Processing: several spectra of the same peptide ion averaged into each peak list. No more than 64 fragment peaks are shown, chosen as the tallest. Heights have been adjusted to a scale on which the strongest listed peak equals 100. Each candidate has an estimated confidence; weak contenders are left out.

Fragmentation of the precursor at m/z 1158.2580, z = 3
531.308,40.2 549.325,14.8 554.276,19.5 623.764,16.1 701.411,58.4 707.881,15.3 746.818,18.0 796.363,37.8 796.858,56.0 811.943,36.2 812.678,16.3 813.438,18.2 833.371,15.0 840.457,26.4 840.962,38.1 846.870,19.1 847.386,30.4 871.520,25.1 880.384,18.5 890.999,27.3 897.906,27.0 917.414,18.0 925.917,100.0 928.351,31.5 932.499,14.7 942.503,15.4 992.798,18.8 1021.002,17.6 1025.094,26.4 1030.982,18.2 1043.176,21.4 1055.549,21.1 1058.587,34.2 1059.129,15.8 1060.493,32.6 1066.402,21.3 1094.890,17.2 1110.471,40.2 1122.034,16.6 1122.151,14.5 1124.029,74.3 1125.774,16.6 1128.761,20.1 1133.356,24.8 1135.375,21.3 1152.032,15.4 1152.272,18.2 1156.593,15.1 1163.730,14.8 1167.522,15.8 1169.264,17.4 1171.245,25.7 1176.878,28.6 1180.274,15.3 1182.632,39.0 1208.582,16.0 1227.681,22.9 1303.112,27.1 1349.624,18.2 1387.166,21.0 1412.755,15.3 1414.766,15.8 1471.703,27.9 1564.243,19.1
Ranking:
#1 TPGHPENFETPGVEVTTGPLGQGIAN(+0.98)AVGLALAEK, probability 90%
Elemental formula: C153H242N40O52 | Theoretical neutral mass: 3471.7522 Da | Explained intensity: 47% | Bonds covered: 15 of 34 | Source protein: Transketolase, chloroplastic (Q7SIC9) | Location: 110-144 | Protein's organism: Zea mays | Order not shown by the fragments: T1-F8, E9-T10, P11-V13, P19-L20, G21-Q22, A25-N26, A27-V28, G29-L30, A31-K35
Annotation: {"y5": 531.308, "b12-H2O^2": 623.764, "y7": 701.411, "b14^2": 746.818, "b15^2": 796.363, "b15^2 M+1": 796.858, "y17^2": 811.943, "y18^2": 840.457, "y18^2 M+1": 840.962, "b16^2": 846.870, "b16^2 M+1": 847.386, "y9": 871.520, "b8": 880.384, "y19^2": 890.999, "b18-NH3^2": 917.414, "b18^2": 925.917, "y20-H2O^2": 932.499, "b20^2": 1030.982, "y22^2": 1055.549, "b10": 1110.471, "b23^2": 1152.032, "b24^2": 1208.582, "y13": 1227.681, "y15": 1412.755, "b30^2": 1471.703}

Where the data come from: Sample source (organism): Zea mays. The method of fragmentation was CID.